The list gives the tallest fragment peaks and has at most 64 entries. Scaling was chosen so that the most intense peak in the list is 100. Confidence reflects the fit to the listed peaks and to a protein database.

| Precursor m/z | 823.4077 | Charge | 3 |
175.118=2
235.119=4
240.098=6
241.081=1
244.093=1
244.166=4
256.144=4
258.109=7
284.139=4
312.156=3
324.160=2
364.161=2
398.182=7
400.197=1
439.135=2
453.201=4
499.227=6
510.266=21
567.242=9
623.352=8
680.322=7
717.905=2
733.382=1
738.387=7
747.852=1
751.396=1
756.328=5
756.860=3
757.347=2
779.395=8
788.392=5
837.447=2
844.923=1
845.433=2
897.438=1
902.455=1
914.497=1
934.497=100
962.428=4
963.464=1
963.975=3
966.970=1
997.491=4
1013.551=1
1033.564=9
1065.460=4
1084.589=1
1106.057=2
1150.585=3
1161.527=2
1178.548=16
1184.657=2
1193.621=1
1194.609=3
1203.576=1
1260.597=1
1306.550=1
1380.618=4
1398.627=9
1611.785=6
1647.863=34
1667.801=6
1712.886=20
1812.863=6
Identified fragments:
- 934.497: y8
- 510.266: y4
- 1712.886: y15
- 567.242: int. PPEEN
- 1033.564: y9
- 623.352: y5
- 680.322: int. PPEENL
- 258.109: b2
- 738.387: y6
- 398.182: int. PWN
- 499.227: int. PWNT
- 240.098: b2-H2O
- 756.328: b6
- 453.201: int. PPEE
- 284.139: int. PW
- 235.119: int. PH
- 256.144: int. PW-CO
- 312.156: int. PVD
- 1106.057: y19++
- 364.161: int. PHE
- 837.447: y7
- 241.081: b2-NH3
- 244.093: int. EN
Putative peptide: EQPWNTPPEENLVPVDLPHEK (prob. 0.90)
Precursor error: -0.3 ppm
Matched intensity: 60%
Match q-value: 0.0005
From protein: Major facilitator superfamily (MFS) profile domain-containing protein (NEMVEDRAFT_v1g239967, A7RQH0)
Location: 433-453
Taxon: Nematostella vectensis
Order not fixed by the main ion series: E1-Q2, P3-T6, P7-L12, P18-K21

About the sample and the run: Sample organism: Nematostella vectensis. Digestion was done with trypsin. Spectra were acquired on Q Exactive. Fragment peaks have been charge-reduced to 1+ wherever their charge could be determined.